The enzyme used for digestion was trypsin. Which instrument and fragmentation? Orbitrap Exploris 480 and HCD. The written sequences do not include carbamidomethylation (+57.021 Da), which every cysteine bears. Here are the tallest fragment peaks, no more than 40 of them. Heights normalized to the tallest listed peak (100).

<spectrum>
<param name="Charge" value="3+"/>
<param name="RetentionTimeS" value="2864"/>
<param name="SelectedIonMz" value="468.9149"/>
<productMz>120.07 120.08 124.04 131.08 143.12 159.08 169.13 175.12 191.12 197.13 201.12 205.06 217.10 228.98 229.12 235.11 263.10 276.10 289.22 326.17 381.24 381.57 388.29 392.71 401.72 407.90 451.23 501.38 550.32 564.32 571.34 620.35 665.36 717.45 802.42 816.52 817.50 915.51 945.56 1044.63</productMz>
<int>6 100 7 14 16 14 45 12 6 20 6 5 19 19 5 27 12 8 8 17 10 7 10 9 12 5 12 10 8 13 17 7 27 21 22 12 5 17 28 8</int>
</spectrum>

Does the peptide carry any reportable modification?
Yes, it is modified: oxidation on M3.

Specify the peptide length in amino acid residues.
Number of residues: 12.

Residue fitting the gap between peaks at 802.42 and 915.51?
Difference 113.09, in line with leucine or isoleucine (L/I) (residue mass 113.08).

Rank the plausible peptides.
  TGM(ox)ALLHTLFER: 0.99

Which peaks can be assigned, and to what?
* 175.12 = y1
* 451.23 = y3
* 564.32 = y4
* 665.36 = y5
* 802.42 = y6
* 401.72 = y6++
* 915.51 = y7
* 550.32 = y9++
* 159.08 = b2
* 392.71 = y6-H2O++
* 131.08 = a2
* 205.06 = int GM(ox)
* 276.10 = int GM(ox)A
* 120.08 = imm F

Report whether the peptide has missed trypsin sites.
There are none.

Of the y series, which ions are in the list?
y1, y3, y4, y5, y6, y7 and y9.